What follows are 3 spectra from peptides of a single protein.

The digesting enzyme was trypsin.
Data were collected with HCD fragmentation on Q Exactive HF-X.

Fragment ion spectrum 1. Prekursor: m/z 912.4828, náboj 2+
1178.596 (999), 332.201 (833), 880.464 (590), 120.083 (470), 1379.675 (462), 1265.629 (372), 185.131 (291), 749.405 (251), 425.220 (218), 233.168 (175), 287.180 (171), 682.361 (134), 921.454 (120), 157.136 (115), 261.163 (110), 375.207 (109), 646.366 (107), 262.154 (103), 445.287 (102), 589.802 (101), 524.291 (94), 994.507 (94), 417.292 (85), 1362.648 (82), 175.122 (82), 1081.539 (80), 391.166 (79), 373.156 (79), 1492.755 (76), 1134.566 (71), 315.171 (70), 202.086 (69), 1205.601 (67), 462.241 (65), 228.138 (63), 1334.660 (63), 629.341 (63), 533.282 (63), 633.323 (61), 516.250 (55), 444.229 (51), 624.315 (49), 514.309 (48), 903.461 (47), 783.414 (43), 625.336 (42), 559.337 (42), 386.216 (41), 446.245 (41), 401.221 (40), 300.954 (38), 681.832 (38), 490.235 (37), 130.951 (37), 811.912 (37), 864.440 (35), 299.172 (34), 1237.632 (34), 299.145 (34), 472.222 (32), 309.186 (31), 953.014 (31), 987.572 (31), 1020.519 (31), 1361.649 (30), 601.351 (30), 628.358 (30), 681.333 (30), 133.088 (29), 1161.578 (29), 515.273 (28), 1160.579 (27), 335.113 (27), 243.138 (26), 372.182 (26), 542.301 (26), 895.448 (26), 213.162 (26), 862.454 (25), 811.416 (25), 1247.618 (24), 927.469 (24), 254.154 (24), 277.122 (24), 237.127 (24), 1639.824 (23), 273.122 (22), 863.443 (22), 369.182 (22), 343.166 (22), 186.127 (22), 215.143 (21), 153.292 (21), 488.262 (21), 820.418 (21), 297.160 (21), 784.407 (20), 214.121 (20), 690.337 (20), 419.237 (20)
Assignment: ALFINSPSNPTGTVYSR
Confidence: near certain, 99%
Other possibilities: -
Annotation:
120.083 → imm F
157.136 → a2
175.122 → y1
185.131 → b2
202.086 → int(NS)
228.138 → int(IN)
233.168 → int(LF-CO)
261.163 → int(LF)
262.154 → y2
297.160 → int(INS-H2O)
315.171 → int(INS)
332.201 → b3
375.207 → int(FIN)
417.292 → a4
425.220 → y3
445.287 → b4
462.241 → int(FINS)
524.291 → y4
542.301 → b5-NH3
559.337 → b5
589.802 → y11²⁺
624.315 → y12-H2O²⁺
625.336 → y5
628.358 → b6-H2O
629.341 → b6-NH3
633.323 → y12²⁺
646.366 → b6
681.333 → y13-H2O²⁺
681.832 → y13-NH3²⁺
682.361 → y6
690.337 → y13²⁺
783.414 → y7
811.416 → y15-H2O²⁺
811.912 → y15-NH3²⁺
820.418 → y15²⁺
862.454 → y8-H2O
863.443 → y8-NH3
880.464 → y8
927.469 → b9-NH3
994.507 → y9
1081.539 → y10
1160.579 → y11-H2O
1161.578 → y11-NH3
1178.596 → y11
1247.618 → y12-H2O
1265.629 → y12
1362.648 → y13-NH3
1379.675 → y13
1492.755 → y14
1639.824 → y15

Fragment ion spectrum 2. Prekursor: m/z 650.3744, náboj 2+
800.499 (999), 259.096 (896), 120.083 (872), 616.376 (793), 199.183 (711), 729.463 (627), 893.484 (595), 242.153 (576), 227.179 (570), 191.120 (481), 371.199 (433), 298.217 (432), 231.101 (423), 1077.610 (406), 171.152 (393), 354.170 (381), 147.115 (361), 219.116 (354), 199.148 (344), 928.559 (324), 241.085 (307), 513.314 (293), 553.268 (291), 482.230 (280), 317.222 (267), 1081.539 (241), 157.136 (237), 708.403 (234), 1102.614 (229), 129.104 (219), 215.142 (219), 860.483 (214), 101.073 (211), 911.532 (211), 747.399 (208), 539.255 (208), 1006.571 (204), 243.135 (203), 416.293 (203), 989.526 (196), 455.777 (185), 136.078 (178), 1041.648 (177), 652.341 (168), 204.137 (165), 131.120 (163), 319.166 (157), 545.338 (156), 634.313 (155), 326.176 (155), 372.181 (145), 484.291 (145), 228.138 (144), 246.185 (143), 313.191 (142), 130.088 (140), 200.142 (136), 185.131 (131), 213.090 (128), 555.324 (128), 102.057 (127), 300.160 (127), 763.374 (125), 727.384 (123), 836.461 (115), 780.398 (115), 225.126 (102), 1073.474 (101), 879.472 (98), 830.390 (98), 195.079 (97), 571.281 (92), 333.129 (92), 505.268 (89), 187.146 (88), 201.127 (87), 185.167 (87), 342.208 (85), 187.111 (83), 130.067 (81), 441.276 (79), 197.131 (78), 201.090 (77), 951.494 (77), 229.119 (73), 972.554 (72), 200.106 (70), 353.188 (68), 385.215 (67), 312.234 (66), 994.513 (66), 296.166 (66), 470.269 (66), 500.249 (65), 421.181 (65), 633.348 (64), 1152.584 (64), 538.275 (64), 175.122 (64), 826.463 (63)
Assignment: EELQAIAEVAVK
Confidence: near certain, 99%
Other possibilities: -
Annotation:
101.073 → imm Q
102.057 → a1
129.104 → y1-H2O
130.088 → y1-NH3
147.115 → y1
231.101 → a2
241.085 → b2-H2O
246.185 → y2
259.096 → b2
300.160 → int(AEV)
313.191 → int(LQA)
317.222 → y3
353.188 → int(ELQ-H2O)
354.170 → b3-H2O
371.199 → int(ELQ)
372.181 → b3
385.215 → int(AIAE)
416.293 → y4
455.777 → y9-H2O²⁺
482.230 → b4-H2O
545.338 → y5
553.268 → b5-H2O
571.281 → b5
616.376 → y6
729.463 → y7
800.499 → y8
911.532 → y9-NH3
928.559 → y9
1041.648 → y10

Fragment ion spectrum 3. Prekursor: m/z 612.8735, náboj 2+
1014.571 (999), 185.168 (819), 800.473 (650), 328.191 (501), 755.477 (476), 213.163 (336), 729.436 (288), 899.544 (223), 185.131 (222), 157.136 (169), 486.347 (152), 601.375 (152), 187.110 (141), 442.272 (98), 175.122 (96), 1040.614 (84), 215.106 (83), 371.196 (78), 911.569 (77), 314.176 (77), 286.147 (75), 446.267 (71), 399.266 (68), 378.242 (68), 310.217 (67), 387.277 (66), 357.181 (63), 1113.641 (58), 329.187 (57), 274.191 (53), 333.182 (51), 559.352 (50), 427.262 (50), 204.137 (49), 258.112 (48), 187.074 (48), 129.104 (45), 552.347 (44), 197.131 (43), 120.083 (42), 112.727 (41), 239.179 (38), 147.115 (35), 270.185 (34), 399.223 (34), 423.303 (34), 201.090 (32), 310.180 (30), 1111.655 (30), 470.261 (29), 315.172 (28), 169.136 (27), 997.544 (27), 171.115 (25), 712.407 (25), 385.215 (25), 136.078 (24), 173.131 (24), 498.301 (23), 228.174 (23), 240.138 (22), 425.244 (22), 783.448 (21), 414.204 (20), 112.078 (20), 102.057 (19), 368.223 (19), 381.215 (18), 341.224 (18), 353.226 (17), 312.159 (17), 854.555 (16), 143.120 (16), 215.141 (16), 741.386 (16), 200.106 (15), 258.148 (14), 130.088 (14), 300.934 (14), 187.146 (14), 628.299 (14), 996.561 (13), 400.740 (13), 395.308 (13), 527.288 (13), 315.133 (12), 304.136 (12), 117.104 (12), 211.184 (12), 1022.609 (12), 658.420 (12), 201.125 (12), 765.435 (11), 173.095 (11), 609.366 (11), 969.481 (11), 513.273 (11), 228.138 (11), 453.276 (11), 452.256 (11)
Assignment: LAEGVPVIIEGK
Confidence: near certain, 99%
Other possibilities: -
Annotation:
102.057 → imm E
129.104 → y1-H2O
130.088 → y1-NH3
147.115 → y1
157.136 → a2
185.131 → b2
187.110 → y2-NH3
204.137 → y2
258.112 → int(AEG)
310.217 → int(PVI)
314.176 → b3
315.172 → y3-H2O
333.182 → y3
353.226 → int(GVPV)
357.181 → int(AEGV)
371.196 → b4
378.242 → y7²⁺
423.303 → int(PVII)
446.267 → y4
452.256 → b5-H2O
552.347 → int(PVIIE)
559.352 → y5
609.366 → int(PVIIEG)
658.420 → y6
755.477 → y7
854.555 → y8
911.569 → y9
1022.609 → y10-H2O
1040.614 → y10
1111.655 → y11
Probable co-eluting peptide: LVDVAQDVIVR [z=2] - y1 175.122, b2 213.163, y2 274.191, b3 328.191, y3 387.277, b4 427.262, y4 486.347, b5 498.301, y5 601.375, y6 729.436, b7 741.386, y7 800.473, y8 899.544, y9 1014.571, y10 1113.641

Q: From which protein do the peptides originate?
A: Aminotransferase (aspB, A0A1D2K806, Brochothrix thermosphacta).

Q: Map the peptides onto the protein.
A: LAEGVPVIIEGK (135-146), ALFINSPSNPTGTVYSR (168-184), EELQAIAEVAVK (185-196).

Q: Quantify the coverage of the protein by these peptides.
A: That is 41 of 396 residues, so 10%.